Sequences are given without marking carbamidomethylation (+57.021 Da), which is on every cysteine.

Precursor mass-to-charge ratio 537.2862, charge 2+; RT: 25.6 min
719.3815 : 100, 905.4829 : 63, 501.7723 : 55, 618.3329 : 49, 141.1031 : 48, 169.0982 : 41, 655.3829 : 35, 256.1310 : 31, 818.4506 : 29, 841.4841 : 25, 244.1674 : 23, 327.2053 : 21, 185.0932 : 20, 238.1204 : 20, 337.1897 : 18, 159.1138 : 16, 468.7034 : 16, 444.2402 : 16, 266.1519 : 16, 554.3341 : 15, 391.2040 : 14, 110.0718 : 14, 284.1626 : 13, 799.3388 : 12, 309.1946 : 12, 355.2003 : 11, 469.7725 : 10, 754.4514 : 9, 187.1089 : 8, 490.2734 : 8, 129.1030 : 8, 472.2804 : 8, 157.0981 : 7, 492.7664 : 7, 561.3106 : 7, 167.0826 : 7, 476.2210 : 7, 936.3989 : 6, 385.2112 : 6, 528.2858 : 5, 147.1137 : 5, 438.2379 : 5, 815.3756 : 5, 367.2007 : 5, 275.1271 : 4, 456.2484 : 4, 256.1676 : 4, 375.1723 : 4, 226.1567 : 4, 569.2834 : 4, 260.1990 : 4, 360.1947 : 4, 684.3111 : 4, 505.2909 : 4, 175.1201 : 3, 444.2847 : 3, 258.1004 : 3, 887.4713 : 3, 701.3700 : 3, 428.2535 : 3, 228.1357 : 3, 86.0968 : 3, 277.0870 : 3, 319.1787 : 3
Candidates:
1) APSVTGAVM[Oxidation]PK (confident)
Chemical formula: C46H80N12O15S; Calculated monoisotopic mass: 1072.5587 Da; Precursor error: -0.8 ppm; Bond coverage: 10 of 10; Neutral mass: 1072.558 Da; Specificity: one end was not made by the enzyme; Order taken from the database: none
Matched peaks:
  129.1030 y1-H2O
  141.1031 a2
  147.1137 y1
  157.0981 internal PS-CO
  159.1138 internal SV-CO
  167.0826 internal PS-H2O
  169.0982 b2
  185.0932 internal PS
  187.1089 internal SV
  226.1567 y2-H2O
  228.1357 a3
  238.1204 b3-H2O
  244.1674 y2
  256.1310 b3
  266.1519 internal PSV-H2O
  284.1626 internal PSV
  327.2053 a4
  337.1897 b4-H2O
  355.2003 b4
  360.1947 y7^2
  375.1723 internal GAVM[Oxidation]
  385.2112 internal PSVT
  391.2040 y3
  428.2535 a5
  438.2379 b5-H2O
  444.2402 y9-H2O^2
  456.2484 b5
  469.7725 y10-CH4SO^2
  490.2734 y4
  492.7664 y10-H2O^2
  501.7723 y10^2
  505.2909 prec-CH4SO^2
  528.2858 prec-H2O^2
  554.3341 y6-CH4SO
  561.3106 y5
  618.3329 y6
  655.3829 y7-CH4SO
  701.3700 y7-H2O
  719.3815 y7
  754.4514 y8-CH4SO
  818.4506 y8
  841.4841 y9-CH4SO
  887.4713 y9-H2O
  905.4829 y9

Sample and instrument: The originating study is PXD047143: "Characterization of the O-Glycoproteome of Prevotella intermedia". In terms of species, the sample is from Prevotella intermedia ATCC 25611 = DSM 20706. Sample details: strain: ATCC 25611. The protease used was trypsin. Mass spectrometer: Orbitrap Fusion Lumos.